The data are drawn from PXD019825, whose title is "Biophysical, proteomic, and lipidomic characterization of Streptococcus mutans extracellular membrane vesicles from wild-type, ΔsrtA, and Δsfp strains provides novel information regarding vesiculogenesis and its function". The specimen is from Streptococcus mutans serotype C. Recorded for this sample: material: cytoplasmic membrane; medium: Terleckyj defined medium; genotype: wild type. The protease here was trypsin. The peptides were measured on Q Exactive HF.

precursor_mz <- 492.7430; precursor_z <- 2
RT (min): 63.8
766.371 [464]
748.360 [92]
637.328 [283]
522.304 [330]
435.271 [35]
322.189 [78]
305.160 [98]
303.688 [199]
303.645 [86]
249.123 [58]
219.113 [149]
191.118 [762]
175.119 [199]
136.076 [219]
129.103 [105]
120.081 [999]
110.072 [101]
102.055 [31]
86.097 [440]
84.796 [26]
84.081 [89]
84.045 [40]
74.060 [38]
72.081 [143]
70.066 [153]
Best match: AFEDSLFR
Match probability: 99%
Calculated monoisotopic mass: 983.4712 Da | Precursor mass error: +0.2 ppm | Intensity explained: 77% | Backbone bonds with an ion: 6 of 7 | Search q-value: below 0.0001 | From protein: Glutamate synthase large subunit (gltB, A0AAX1K0V6) | Position in protein: 166-173 | Organism: Streptococcus mutans | Order not shown by the fragments: A1-F2
Peaks accounted for: imm(E-H2O) = 84.045, imm(L/I) = 86.097, imm(E) = 102.055, imm(F) = 120.081, y1 = 175.119, a2 = 191.118, b2 = 219.113, y2-NH3 = 305.160, y2 = 322.189, y3 = 435.271, y4 = 522.304, y5 = 637.328, y6-H2O = 748.360, y6 = 766.371